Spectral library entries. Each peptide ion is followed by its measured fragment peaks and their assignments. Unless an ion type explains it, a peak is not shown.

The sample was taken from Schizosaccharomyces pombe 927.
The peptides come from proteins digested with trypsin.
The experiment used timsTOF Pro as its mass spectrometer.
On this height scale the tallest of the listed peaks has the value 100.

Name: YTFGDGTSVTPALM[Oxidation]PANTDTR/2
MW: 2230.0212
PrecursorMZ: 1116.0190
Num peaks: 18
412.181 3 b3+
492.245 4 y4+
742.302 5 b7+
774.376 38 y7+
811.330 7 b8-H2O+
881.902 3 y17++
901.414 3 y18-H2O++
910.394 10 b9-H2O+
910.419 4 y18++
921.410 11 y8+
928.406 6 b9+
1011.455 4 b10-H2O+
1029.453 6 b10+
1303.636 4 y12+
1310.651 3 b13+
1966.927 12 y19+
2067.962 7 y20+
2231.025 100 precursor+
Estimated confidence: 0.99

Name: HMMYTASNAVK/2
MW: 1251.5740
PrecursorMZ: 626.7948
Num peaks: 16
273.116 11 internal-ASN
359.147 5 b6-H2O++
382.137 25 b3-H2O+
400.145 21 b3+
483.743 5 y9-H2O++
504.202 10 b9++
563.205 14 b4+
690.383 10 y7+
735.289 5 b6+
822.327 6 b7+
853.439 20 y8+
936.358 10 b8+
984.481 22 y9+
1007.416 5 b9+
1115.515 8 y10+
1252.579 100 precursor+
Estimated confidence: 0.99

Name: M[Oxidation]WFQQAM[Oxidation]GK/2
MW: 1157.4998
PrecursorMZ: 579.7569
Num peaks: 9
334.123 21 b2+
351.169 20 y3+
422.201 20 y4+
481.184 33 b3+
550.266 45 y5+
673.311 18 b5-CH4SO+
678.327 64 y6+
761.395 91 y7-CH4SO+
825.399 100 y7+
Estimated confidence: 0.99

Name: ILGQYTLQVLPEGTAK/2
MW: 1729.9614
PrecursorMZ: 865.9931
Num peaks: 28
299.173 9 internal-LGQ
343.200 6 internal-TLQ
376.218 4 y4+
384.258 7 a4+
412.254 5 b4+
505.262 4 y5+
506.261 5 internal-QYTL
558.296 5 b5-NH3+
584.302 14 y6-H2O+
602.315 100 y6+
658.354 13 b6-H2O+
660.371 4 y12++
676.367 5 b6+
697.394 4 y7-H2O+
715.399 31 y7+
744.393 4 y14-NH3++
752.900 5 y14++
771.440 4 b7-H2O+
772.414 5 b7-NH3+
814.470 13 y8+
857.489 8 precursor-NH3++
925.507 8 y9-NH3+
942.524 32 y9+
1016.583 5 b9+
1055.611 10 y10+
1156.654 13 y11+
1617.877 5 y15+
1730.968 27 precursor+
Estimated confidence: 0.99

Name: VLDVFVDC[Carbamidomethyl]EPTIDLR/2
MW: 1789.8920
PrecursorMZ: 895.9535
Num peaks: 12
288.200 43 y2+
328.186 100 b3+
516.318 19 y4+
546.327 29 a5+
556.308 13 b5-H2O+
574.321 23 b5+
673.380 17 b6+
714.417 73 y6+
843.453 20 y7+
1003.484 29 y8+
1077.503 15 b9+
1364.664 14 y11+
Estimated confidence: 0.99